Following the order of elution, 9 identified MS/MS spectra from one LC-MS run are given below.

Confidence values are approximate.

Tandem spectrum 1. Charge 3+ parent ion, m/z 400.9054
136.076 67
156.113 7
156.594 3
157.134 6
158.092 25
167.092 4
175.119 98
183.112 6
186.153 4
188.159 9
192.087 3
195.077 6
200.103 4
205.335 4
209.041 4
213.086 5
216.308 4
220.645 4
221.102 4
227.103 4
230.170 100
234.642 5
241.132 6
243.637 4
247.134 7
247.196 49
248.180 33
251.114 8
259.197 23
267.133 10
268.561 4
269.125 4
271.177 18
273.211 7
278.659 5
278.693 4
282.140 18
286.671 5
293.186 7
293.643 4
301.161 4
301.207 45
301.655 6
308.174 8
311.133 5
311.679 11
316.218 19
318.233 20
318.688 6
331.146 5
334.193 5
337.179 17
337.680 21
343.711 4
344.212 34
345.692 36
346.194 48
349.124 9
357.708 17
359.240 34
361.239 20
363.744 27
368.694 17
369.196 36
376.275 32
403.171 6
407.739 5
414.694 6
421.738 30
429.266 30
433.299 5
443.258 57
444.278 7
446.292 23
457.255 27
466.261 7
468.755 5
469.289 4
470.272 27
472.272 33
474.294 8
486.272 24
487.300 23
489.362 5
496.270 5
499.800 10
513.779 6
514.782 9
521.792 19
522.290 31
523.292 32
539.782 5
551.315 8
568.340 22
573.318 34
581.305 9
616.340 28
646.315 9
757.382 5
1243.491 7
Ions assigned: {"175.119": "y1 +R", "359.240": "y3 +AI", "487.300": "y4 +Q", "616.340": "y5 +E", "301.207": "b1 +[+229.1629]-A", "429.266": "b2 +Q", "293.186": "b3++ +R", "357.708": "b4++ +E", "421.738": "b5++ +Q", "457.255": "b6++ +A", "158.092": "y1-NH3", "271.177": "y2-NH3", "469.289": "y4-H2O", "470.272": "y4-NH3", "568.340": "b3-NH3", "273.211": "a1", "230.170": "cleaved tag"}
Assignment: [+229.1629]-AQREQAIR (prob. 99%)

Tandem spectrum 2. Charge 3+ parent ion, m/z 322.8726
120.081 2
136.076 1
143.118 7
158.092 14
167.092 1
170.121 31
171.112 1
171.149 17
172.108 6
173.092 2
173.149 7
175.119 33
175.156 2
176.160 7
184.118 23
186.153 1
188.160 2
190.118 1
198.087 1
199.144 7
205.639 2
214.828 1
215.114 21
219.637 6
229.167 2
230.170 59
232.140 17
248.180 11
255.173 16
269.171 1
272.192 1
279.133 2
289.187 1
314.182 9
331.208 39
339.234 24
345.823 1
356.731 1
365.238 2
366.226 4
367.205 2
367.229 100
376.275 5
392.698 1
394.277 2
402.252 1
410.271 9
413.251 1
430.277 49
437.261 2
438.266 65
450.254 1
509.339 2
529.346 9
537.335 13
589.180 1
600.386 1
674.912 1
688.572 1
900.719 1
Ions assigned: {"175.119": "y1 +R", "232.140": "y2 +G", "331.208": "y3 +V", "430.277": "y4 +V", "529.346": "y5 +V", "600.386": "y6 +A", "367.229": "b1 +[+229.1629]-H", "184.118": "b1++", "438.266": "b2 +A", "219.637": "b2++", "537.335": "b3 +V", "269.171": "b3++", "158.092": "y1-NH3", "215.114": "y2-NH3", "314.182": "y3-NH3", "413.251": "y4-NH3", "339.234": "a1", "410.271": "a2", "509.339": "a3", "143.118": "internal-AV-CO", "171.112": "internal-AV", "171.149": "internal-VV-CO", "199.144": "internal-VV", "230.170": "cleaved tag"}
Assignment: [+229.1629]-HAVVVGR (prob. 99%)

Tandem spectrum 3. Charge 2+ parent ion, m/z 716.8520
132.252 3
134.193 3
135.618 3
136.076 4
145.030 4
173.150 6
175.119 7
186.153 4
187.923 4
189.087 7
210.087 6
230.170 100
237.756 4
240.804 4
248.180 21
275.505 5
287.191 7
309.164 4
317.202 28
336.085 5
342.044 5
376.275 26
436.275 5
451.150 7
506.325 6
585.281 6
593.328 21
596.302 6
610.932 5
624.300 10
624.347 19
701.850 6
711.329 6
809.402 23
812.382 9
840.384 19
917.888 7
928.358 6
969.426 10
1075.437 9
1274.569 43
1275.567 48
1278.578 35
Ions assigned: {"376.275": "y1 +K[+229.1629]", "593.328": "y3 +GC[+57.0215]", "809.402": "y5 +SE", "969.426": "y6 +C[+57.0215]", "317.202": "b1 +[+229.1629]-S", "624.300": "b3 +FC[+57.0215]", "711.329": "b4 +S", "840.384": "b5 +E", "436.275": "a2", "596.302": "a3", "812.382": "a5", "230.170": "cleaved tag"}
Assignment: [+229.1629]-SFC[+57.0215]SEGC[+57.0215]K[+229.1629] (prob. 98%)

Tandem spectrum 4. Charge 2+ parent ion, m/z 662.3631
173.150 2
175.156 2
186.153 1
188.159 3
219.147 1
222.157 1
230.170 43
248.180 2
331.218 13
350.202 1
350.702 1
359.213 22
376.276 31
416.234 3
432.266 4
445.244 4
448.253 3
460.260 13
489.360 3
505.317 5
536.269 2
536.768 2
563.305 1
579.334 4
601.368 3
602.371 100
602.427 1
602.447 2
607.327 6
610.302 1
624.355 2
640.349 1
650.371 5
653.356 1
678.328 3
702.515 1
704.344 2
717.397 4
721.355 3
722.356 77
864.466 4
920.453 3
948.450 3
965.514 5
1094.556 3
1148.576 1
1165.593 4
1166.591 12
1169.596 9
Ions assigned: {"376.276": "y1 +K[+229.1629]", "505.317": "y2 +E", "602.371": "y3 +P", "717.397": "y4 +D", "864.466": "y5 +F", "965.514": "y6 +T", "359.213": "b1 +[+229.1629]-E", "460.260": "b2 +T", "607.327": "b3 +F", "722.356": "b4 +D", "948.450": "b6 +PE", "704.344": "b4-H2O", "331.218": "a1", "432.266": "a2", "579.334": "a3", "920.453": "a6", "653.356": "precursor-H2O++", "230.170": "cleaved tag"}
Assignment: [+229.1629]-ETFDPEK[+229.1629] (prob. 99%)

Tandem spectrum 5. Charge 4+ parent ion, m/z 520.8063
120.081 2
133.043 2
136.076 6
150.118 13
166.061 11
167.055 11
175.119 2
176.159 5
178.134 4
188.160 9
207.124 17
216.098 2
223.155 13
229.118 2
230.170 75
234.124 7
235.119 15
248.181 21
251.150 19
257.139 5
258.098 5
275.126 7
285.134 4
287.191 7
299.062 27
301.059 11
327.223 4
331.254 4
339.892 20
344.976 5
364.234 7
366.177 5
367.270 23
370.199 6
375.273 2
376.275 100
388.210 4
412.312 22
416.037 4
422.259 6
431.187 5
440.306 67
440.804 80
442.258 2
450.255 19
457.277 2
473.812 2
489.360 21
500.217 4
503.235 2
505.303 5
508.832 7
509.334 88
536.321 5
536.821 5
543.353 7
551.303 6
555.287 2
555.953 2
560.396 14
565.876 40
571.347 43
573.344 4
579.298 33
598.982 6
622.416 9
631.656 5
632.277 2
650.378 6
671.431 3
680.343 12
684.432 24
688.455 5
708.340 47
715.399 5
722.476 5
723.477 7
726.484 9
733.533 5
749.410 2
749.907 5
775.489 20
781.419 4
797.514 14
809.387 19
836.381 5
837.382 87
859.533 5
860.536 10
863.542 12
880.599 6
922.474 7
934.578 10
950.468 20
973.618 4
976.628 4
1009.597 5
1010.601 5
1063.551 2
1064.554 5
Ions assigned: {"376.275": "y1 +K[+229.1629]", "733.533": "y2 +K[+229.1629]", "367.270": "y2++", "880.599": "y3 +F", "440.804": "y3++", "509.334": "y4++ +H", "339.892": "y4+++", "565.876": "y5++ +I", "622.416": "y6++ +I", "287.191": "b1 +[+229.1629]-G", "450.255": "b2 +Y", "579.298": "b3 +E", "708.340": "b4 +E", "837.382": "b5 +E", "950.468": "b6 +I", "1063.551": "b7 +I", "422.259": "a2", "551.303": "a3", "680.343": "a4", "809.387": "a5", "922.474": "a6", "223.155": "internal-IH-CO", "251.150": "internal-IH", "257.139": "internal-HF-CO", "285.134": "internal-HF", "364.234": "internal-IIH", "120.081": "imm. F", "136.076": "imm. Y", "230.170": "cleaved tag"}
Assignment: [+229.1629]-GYEEEIIHFK[+229.1629]K[+229.1629] (prob. 99%)

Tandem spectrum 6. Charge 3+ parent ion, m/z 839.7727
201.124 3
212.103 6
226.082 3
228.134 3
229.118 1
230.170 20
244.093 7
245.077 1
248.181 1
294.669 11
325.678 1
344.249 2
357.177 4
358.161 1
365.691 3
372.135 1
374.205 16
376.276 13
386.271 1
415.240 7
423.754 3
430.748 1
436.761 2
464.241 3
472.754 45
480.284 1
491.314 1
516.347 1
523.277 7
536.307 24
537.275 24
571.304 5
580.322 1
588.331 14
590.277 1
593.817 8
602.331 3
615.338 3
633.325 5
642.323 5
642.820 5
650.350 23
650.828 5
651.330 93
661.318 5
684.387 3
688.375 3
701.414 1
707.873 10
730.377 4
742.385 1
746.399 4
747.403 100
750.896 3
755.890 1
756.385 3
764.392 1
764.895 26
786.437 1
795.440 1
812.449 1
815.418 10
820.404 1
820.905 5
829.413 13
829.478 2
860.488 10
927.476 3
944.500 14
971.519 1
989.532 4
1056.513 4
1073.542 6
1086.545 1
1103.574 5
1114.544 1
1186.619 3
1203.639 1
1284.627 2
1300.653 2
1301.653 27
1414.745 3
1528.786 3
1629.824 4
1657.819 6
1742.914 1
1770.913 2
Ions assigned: {"376.276": "y1 +K[+229.1629]", "536.307": "y2 +C[+57.0215]", "650.350": "y3 +N", "325.678": "y3++", "747.403": "y4 +P", "374.205": "y4++", "860.488": "y5 +L", "430.748": "y5++", "989.532": "y6 +E", "1103.574": "y7 +N", "386.271": "b1 +[+229.1629]-R", "588.331": "b3 +SD", "294.669": "b3++", "701.414": "b4 +L", "829.478": "b5 +Q", "415.240": "b5++", "944.500": "b6 +D", "472.754": "b6++", "1073.542": "b7 +E", "537.275": "b7++", "1186.619": "b8 +L", "593.817": "b8++", "1301.653": "b9 +D", "651.330": "b9++", "1414.745": "b10 +I", "707.873": "b10++", "1528.786": "b11 +N", "764.895": "b11++", "1657.819": "b12 +E", "829.413": "b12++", "1770.913": "b13 +L", "633.325": "y3-NH3", "730.377": "y4-NH3", "365.691": "y4-NH3++", "971.519": "y6-H2O", "1086.545": "y7-NH3", "571.304": "b3-NH3", "684.387": "b4-NH3", "812.449": "b5-NH3", "927.476": "b6-NH3", "464.241": "b6-NH3++", "1056.513": "b7-NH3", "1284.627": "b9-NH3", "642.323": "b9-H2O++", "642.820": "b9-NH3++", "755.890": "b11-H2O++", "756.385": "b11-NH3++", "820.404": "b12-H2O++", "820.905": "b12-NH3++", "1629.824": "a12", "1742.914": "a13", "201.124": "internal-DL-CO", "212.103": "internal-PN", "228.134": "internal-IN", "229.118": "internal-DL", "244.093": "internal-QD", "245.077": "internal-DE", "357.177": "internal-DLQ", "358.161": "internal-DEL", "372.135": "internal-PNC[+57.0215]", "230.170": "cleaved tag"}
Assignment: [+229.1629]-RSDLQDELDINELPNC[+57.0215]K[+229.1629] (prob. 99%)

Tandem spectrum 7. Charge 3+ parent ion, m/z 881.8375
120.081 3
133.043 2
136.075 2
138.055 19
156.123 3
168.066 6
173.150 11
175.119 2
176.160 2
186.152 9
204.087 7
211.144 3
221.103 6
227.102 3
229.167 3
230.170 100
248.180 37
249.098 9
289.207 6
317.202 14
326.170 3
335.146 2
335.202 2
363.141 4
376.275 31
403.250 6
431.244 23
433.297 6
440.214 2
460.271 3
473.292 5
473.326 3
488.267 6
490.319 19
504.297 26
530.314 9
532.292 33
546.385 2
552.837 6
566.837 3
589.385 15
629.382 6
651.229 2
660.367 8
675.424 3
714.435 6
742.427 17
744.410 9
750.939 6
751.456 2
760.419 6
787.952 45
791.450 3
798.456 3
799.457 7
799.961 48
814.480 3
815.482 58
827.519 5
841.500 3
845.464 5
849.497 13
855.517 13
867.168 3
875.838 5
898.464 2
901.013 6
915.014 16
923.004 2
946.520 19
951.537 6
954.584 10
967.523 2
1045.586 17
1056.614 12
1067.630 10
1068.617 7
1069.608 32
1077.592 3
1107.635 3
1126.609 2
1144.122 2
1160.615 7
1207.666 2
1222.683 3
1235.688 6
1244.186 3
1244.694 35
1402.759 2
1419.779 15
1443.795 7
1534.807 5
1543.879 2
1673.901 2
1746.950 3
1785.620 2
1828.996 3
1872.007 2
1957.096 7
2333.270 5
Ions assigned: {"376.275": "y1 +K[+229.1629]", "490.319": "y2 +N", "589.385": "y3 +V", "815.482": "y5 +PE", "946.520": "y6 +M", "1045.586": "y7 +V", "1160.615": "y8 +D", "787.952": "y10++ +GK[+229.1629]", "845.464": "y11++ +D", "951.537": "y13++ +LV", "1056.614": "y15++ +PI", "317.202": "b1 +[+229.1629]-S", "431.244": "b2 +N", "532.292": "b3 +T", "742.427": "b5 +PI", "855.517": "b6 +L", "954.584": "b7 +V", "1069.608": "b8 +D", "799.961": "b11++ +GK[+229.1629]D", "849.497": "b12++ +V", "915.014": "b13++ +M", "1077.592": "b16++ +PEV", "473.292": "y2-NH3", "798.456": "y5-NH3", "791.450": "b11-NH3++", "289.207": "a1", "403.250": "a2", "504.297": "a3", "714.435": "a5", "827.519": "a6", "875.838": "precursor-H2O+++", "211.144": "internal-PI", "227.102": "internal-PE", "326.170": "internal-PEV", "440.214": "internal-PEVN", "530.314": "internal-DGK[+229.1629]", "629.382": "internal-VDGK[+229.1629]", "230.170": "cleaved tag"}
Assignment: [+229.1629]-SNTPILVDGK[+229.1629]DVMPEVNK[+229.1629] (prob. 99%)

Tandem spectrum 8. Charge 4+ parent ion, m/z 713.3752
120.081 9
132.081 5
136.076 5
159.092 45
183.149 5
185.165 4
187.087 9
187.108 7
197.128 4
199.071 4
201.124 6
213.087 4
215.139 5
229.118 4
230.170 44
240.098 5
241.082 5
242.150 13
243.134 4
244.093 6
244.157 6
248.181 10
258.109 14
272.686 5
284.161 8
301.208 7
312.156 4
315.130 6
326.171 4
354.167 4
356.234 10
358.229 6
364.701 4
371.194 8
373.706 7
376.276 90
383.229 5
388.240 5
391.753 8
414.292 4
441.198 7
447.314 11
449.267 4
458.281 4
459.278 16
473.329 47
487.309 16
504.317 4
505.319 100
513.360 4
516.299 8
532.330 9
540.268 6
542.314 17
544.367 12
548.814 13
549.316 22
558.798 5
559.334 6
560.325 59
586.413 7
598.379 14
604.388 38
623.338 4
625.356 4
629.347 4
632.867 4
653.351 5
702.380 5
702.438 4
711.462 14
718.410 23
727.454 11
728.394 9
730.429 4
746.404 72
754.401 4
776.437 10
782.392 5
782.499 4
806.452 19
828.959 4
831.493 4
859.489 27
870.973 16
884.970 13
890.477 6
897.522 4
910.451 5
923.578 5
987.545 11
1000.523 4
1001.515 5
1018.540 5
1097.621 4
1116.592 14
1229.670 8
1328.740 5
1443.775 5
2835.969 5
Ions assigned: {"376.276": "y1 +K[+229.1629]", "505.319": "y2 +E", "604.388": "y3 +V", "776.437": "y5 +GD", "890.477": "y6 +N", "1018.540": "y7 +Q", "301.208": "b1 +[+229.1629]-A", "358.229": "b2 +G", "459.278": "b3 +T", "560.325": "b4 +T", "746.404": "b5 +W", "859.489": "b6 +I", "987.545": "b7 +Q", "1116.592": "b8 +E", "1229.670": "b9 +I", "1328.740": "b10 +V", "1443.775": "b11 +D", "487.309": "y2-H2O", "244.157": "y2-H2O++", "1000.523": "y7-H2O", "1001.515": "y7-NH3", "542.314": "b4-H2O", "728.394": "b5-H2O", "532.330": "a4", "718.410": "a5", "831.493": "a6", "201.124": "internal-VE-CO", "215.139": "internal-EI-CO", "229.118": "internal-VE", "240.098": "internal-QE-H2O", "242.150": "internal-IQ", "243.134": "internal-EI", "258.109": "internal-QE", "371.194": "internal-IQE", "159.092": "imm. W", "230.170": "cleaved tag"}
Assignment: [+229.1629]-AGTTWIQEIVDM[+15.9949]IEQNGDVEK[+229.1629] (prob. 90%)

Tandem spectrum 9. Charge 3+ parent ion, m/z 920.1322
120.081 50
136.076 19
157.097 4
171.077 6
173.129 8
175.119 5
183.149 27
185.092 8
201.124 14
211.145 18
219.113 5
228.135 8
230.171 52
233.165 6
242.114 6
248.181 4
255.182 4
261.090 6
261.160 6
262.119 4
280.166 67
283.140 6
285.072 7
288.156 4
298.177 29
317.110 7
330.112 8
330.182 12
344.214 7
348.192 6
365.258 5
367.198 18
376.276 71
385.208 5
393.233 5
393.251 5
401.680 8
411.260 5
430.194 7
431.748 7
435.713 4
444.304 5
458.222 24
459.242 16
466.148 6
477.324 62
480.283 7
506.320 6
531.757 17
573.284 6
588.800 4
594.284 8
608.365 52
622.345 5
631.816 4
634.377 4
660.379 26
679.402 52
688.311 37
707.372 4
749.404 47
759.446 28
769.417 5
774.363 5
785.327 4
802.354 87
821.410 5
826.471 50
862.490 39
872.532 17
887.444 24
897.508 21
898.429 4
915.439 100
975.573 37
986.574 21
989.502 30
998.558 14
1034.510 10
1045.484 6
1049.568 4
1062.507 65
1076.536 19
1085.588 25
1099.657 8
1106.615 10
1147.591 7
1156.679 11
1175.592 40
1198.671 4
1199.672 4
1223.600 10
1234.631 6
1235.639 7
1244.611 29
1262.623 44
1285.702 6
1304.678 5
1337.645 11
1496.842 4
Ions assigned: {"175.119": "y1 +R", "594.284": "y6", "707.372": "y7 +L", "821.410": "y8 +N", "989.502": "y10 +PA", "1076.536": "y11 +S", "1223.600": "y12 +F", "1337.645": "y13 +N", "393.233": "b1 +[+229.1629]-Y", "506.320": "b2 +L", "634.377": "b3 +Q", "749.404": "b4 +D", "862.490": "b5 +L", "975.573": "b6 +L", "1106.615": "b7 +M", "1304.678": "b9-H2O", "120.081": "imm. F", "136.076": "imm. Y", "230.171": "cleaved tag"}
Assignment: [+229.1629]-YLQDLLMESVNFSPANLSSTGSR (prob. 99%)
Apparently also in the isolation window: [+229.1629]-NDNDNIFLSPLSISTAFAMTK[+229.1629] (3+, m/z 919.82): y1 376.276, b2 459.242, y2 477.324, b3 573.284, y3 608.365, y4 679.402, b4 688.311, b5 802.354, y5 826.471, y6 897.508, b6 915.439, y7 998.558, b7 1062.507, y8 1085.588, b8 1175.592, y9 1198.671, b9 1262.623, y10 1285.702

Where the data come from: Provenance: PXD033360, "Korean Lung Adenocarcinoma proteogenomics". Sample origin: Homo sapiens. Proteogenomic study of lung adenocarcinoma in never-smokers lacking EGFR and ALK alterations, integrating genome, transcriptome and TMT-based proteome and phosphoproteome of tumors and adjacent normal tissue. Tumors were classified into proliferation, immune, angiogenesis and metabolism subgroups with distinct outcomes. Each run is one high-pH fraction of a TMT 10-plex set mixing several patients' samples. Conditions of this sample: material: lung tissue; clinical group: never-smoker lung adenocarcinoma without EGFR or ALK alteration; extract: tryptic peptides, high-pH reversed-phase fraction, global proteome; fraction: 19. Peptides were generated by digestion with trypsin. Fragment spectra were generated by HCD and measured on Q Exactive.